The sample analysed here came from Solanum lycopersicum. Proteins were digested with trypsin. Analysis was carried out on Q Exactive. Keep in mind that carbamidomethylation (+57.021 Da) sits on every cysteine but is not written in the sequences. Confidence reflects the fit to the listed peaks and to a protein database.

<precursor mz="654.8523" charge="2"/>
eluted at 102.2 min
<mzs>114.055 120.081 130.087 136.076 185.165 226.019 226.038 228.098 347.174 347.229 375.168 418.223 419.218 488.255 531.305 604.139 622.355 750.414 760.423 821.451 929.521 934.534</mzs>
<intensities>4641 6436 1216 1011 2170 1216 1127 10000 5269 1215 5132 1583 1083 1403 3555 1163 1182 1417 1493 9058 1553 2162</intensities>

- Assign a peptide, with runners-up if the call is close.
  {"(+42.01)-ANFLAQFQSIK": 0.99}

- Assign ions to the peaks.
  114.055 -> b1, 120.081 -> Imm-F, 130.087 -> y1-NH3, 228.098 -> b2, 347.174 -> a3, 347.229 -> y3, 375.168 -> b3, 622.355 -> y5, 750.414 -> y6, 821.451 -> y7, 934.534 -> y8

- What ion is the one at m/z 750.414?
  The identity of the m/z 750.414 peak is y6: the last 6 residues (QFQSIK), charge 1+.